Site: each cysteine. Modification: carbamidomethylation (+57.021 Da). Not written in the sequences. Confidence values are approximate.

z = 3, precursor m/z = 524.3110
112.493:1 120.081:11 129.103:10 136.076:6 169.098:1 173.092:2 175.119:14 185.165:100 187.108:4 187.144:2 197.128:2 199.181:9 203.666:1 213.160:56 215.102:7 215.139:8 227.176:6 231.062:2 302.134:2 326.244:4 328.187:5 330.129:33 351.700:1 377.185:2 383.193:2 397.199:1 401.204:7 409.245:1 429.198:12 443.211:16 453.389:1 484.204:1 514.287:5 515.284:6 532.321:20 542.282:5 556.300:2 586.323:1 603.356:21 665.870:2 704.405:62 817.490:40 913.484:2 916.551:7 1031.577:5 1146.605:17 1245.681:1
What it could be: {"VLIVDDVITAGTAKR": "secure"}
PTMs: none; Chemical formula: C69H123N19O22; Share of listed intensity explained: 87%; Bond coverage: 10 of 14; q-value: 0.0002; Precursor neutral mass: 1569.911 Da; Order taken from the database: V1-L2, G11-K14
Peaks accounted for:
173.092,int(TA)
175.119,y1
185.165,a2
187.108,int(VD-CO)
187.144,int(IT-CO)
197.128,int(IT-H2O)
199.181,int(LI-CO)
213.160,b2
215.102,int(VD)
215.139,int(IT)
227.176,int(LI)
231.062,int(DD)
326.244,b3
328.187,int(IVD)
330.129,int(VDD)
409.245,y8++
429.198,int(VDDV)
443.211,int(IVDD)
532.321,y5
603.356,y6
704.405,y7
817.490,y8
916.551,y9
1031.577,y10
1146.605,y11
1245.681,y12

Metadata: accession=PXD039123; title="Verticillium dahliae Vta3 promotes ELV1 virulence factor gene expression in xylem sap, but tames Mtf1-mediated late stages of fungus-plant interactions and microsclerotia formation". The sample material stems from Verticillium dahliae JR2. Sample conditions: strain: JR2; material: mycelium; medium: potato dextrose medium; time: 5 days growth; extract: GFP-Trap pull-down eluate. Proteins were digested with trypsin. Spectra were acquired on Q Exactive HF. Note that fragments of known charge are reported as if singly charged.